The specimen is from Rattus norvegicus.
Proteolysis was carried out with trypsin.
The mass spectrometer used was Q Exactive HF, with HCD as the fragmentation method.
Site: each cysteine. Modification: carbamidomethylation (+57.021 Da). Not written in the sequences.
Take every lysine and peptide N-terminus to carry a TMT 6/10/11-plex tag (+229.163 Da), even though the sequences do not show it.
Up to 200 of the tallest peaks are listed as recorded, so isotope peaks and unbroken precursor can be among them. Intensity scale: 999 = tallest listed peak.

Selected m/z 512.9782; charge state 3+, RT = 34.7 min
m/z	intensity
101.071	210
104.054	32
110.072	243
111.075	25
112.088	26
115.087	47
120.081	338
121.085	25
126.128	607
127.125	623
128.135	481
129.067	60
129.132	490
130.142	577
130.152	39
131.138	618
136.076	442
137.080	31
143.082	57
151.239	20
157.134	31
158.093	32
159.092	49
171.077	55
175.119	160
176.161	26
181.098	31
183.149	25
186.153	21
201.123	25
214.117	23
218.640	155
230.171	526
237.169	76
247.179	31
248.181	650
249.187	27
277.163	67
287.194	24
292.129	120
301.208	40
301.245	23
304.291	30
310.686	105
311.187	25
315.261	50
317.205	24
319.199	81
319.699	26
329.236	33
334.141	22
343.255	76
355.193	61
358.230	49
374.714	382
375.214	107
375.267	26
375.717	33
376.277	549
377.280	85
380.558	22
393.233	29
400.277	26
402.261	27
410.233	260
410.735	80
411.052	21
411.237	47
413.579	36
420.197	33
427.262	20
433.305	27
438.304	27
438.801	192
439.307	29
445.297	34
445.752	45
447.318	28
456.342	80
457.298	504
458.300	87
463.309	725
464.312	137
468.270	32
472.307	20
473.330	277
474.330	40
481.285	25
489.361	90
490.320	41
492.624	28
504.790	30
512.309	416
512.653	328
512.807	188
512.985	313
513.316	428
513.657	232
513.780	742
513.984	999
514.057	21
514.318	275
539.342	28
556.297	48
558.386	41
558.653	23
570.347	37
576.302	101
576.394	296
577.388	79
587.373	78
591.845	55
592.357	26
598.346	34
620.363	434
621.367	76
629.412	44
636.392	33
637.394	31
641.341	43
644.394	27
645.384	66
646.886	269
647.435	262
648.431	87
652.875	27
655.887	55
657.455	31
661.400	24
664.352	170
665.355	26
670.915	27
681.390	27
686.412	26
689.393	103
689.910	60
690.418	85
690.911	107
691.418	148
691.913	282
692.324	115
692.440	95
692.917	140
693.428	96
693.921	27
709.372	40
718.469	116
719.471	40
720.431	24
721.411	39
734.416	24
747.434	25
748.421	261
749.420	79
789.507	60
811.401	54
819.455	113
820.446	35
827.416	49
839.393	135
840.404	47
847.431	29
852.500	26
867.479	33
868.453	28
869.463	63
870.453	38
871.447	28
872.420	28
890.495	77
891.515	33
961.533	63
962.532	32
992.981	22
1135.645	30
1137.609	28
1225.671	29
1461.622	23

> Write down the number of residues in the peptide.
A total of 11 residues.

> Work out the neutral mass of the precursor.
Evaluating 3 × (m/z − 1.00728) gives 1535.913 Da.

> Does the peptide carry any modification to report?
No, none.

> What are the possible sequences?
GAVYQAAALSK, very high, 99%

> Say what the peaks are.
mz,ion
101.071,immonium Q
126.128,reporter ion
127.125,reporter ion
128.135,reporter ion
129.132,reporter ion
130.142,reporter ion
131.138,reporter ion
136.076,immonium Y
137.080,immonium Y+i
214.117,AAA internal
230.171,intact tag
287.194,b1
358.230,b2
376.277,y1
377.280,y1+i
445.297,y2-H2O
457.298,b3
458.300,b3+i
463.309,y2
464.312,y2+i
558.386,y3-H2O
576.394,y3
620.363,b4
621.367,b4+i
647.435,y4
718.469,y5
719.471,y5+i
720.431,a5
748.421,b5
749.420,b5+i
789.507,y6
819.455,b6
890.495,b7
961.533,b8
962.532,b8+i

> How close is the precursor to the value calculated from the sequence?
The expected m/z is 512.9765, making the error +3.3 ppm.

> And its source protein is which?
Hypoxia up-regulated protein 1 (Hyou1, Q63617), residues 418 to 428.

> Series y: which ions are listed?
y1, y2, y3, y4, y5 and y6.